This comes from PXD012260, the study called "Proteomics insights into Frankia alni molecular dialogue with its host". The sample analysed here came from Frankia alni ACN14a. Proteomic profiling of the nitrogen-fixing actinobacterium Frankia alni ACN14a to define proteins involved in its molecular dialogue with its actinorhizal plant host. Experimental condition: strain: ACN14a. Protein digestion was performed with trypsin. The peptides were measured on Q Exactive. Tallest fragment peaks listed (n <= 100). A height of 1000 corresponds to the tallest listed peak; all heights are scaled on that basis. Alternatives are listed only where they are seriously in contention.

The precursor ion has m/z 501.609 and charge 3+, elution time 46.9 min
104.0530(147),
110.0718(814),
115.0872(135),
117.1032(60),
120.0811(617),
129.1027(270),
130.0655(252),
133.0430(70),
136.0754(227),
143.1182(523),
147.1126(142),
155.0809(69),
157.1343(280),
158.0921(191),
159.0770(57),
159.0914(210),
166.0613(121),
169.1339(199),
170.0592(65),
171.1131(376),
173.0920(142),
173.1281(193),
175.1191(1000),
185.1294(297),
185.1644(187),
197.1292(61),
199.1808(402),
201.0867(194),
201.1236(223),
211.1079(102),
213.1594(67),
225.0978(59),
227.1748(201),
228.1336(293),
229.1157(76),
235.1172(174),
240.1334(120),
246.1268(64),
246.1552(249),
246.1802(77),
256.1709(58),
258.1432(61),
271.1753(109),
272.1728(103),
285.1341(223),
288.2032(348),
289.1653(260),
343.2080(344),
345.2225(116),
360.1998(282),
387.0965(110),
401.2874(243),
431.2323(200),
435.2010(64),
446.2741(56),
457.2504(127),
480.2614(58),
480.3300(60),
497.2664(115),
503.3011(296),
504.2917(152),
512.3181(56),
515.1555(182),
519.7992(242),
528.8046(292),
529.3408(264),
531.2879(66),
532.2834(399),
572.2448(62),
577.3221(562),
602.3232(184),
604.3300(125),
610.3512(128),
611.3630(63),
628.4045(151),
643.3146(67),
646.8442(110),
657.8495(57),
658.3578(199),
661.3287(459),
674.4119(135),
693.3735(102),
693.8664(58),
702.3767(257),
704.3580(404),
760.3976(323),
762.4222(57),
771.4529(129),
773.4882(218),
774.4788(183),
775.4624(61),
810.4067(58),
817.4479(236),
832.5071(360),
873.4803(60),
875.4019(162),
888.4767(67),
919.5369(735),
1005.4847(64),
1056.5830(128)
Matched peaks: {"175.1191": "y(1)+", "288.2032": "y(2)+", "401.2874": "y(3)+", "529.3408": "y(4)+", "832.5071": "y(7)+", "919.5369": "y(8)+", "1056.5830": "y(9)+", "528.8046": "y(9)++", "702.3767": "y(12)++", "171.1131": "b(2)+", "875.4019": "b(8)+", "158.0921": "y(1)-NH3+", "271.1753": "y(2)-NH3+", "512.3181": "y(4)-NH3+", "519.7992": "y(9)-H2O++", "657.8495": "y(11)-H2O++", "693.3735": "y(12)-H2O++", "693.8664": "y(12)-NH3++", "143.1182": "a(2)+", "110.0718": "H immonium", "120.0811": "F immonium"}
Peptide call: VAEFHSGFVQLIR - high
Cleavages seen: 10 of 12 | Source protein: Transcriptional regulatory protein TetR family (FRAAL0868, Q0RSC8) | Order not shown by the fragments: E3-F4, G7-F8